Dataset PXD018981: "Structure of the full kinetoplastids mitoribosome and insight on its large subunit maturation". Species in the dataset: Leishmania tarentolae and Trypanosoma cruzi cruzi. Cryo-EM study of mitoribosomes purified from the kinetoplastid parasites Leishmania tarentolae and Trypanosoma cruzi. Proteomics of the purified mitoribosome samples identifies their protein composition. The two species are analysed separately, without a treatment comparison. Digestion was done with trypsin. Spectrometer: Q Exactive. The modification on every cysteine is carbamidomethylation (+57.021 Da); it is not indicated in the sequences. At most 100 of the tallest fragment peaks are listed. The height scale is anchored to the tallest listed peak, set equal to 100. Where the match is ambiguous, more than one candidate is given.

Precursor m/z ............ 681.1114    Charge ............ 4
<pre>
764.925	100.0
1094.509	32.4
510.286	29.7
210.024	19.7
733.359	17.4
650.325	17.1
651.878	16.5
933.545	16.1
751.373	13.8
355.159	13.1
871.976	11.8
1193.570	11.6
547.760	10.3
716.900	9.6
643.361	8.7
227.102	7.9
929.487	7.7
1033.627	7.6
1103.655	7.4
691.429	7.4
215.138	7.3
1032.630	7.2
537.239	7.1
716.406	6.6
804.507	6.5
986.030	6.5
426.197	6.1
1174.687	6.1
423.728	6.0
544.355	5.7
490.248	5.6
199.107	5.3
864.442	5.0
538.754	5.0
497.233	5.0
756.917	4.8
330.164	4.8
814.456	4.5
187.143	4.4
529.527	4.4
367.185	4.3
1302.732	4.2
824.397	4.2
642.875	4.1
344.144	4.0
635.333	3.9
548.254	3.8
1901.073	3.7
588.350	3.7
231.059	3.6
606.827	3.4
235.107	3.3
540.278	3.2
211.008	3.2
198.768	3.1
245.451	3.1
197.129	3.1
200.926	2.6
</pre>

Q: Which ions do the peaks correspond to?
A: 187.143 internal LT-CO, 197.129 internal VP, 199.107 internal PE-CO, 215.138 internal LT, 227.102 internal PE, 231.059 internal DD, 330.164 internal TLD, 344.144 internal LDD, 355.159 internal PEQ, 367.185 b8-H2O++, 423.728 b9-H2O++, 426.197 internal PEQA, 490.248 b10++, 497.233 internal PEQAA, 510.286 y13+++, 537.239 b6+, 538.754 b11-H2O++, 544.355 y4+, 547.760 b11++, 642.875 y11-H2O++, 643.361 y11-NH3++, 650.325 b7+, 651.878 y11++, 691.429 y5+, 716.406 y12++, 733.359 b8-H2O+, 751.373 b8+, 764.925 y13++, 804.507 y6+, 814.456 y14++, 864.442 b9+, 871.976 y15++, 929.487 y16++, 933.545 y7+, 986.030 y17++, 1032.630 y8+, 1033.627 y8+ iso1, 1094.509 b11+, 1103.655 y9+, 1174.687 y10+, 1193.570 b12+, 1302.732 y11+

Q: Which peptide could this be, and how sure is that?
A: {"SPSHGALTLDDVPEQAAVELFRQLK": 0.99}

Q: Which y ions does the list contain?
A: y4, y5, y6, y7, y8, y9, y10, y11, y12, y13, y14, y15, y16 and y17.

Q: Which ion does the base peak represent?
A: The signal at m/z 764.925 is annotated y13++: the last 13 residues (PEQAAVELFRQLK), charge 2+.